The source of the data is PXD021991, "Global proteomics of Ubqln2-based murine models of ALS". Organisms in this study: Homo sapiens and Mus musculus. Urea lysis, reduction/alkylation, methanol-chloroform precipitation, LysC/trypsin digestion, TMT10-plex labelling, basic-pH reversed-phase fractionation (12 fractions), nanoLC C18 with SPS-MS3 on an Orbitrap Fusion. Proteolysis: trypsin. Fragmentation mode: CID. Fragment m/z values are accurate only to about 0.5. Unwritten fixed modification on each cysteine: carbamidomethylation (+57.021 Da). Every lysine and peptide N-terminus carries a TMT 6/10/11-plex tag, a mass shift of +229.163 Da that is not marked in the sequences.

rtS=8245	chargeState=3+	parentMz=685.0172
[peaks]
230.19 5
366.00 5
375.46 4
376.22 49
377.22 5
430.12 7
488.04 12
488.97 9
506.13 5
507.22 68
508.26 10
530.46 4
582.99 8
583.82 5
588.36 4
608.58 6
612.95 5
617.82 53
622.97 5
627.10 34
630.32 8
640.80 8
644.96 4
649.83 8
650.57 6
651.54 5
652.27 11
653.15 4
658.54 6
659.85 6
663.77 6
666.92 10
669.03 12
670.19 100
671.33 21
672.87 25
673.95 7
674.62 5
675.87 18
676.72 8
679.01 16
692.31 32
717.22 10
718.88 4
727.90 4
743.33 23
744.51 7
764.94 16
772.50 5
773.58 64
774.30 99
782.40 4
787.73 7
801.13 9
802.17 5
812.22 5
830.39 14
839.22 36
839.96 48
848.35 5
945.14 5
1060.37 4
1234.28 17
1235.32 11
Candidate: EASILSYDGSMYMK
ID confidence: moderate
Other candidates: EATVLSYDGSMYMK [very weak]
Ion assignments (first sequence):
y1	376.22
y1 M+1	377.22
b2	430.12
y2	507.22
y2 M+1	508.26
b10-18(2+)	617.82
b10(2+)	627.10
b4	630.32
y3-18	652.27
y3-18 M+1	653.15
y3	670.19
y3 M+1	671.33
parent-18(3+)	679.01
b11(2+)	692.31
b5	743.33
b5 M+1	744.51
b12-18(2+)	764.94
b12(2+)	774.30
b6	830.39
b13(2+)	839.22
y7	1060.37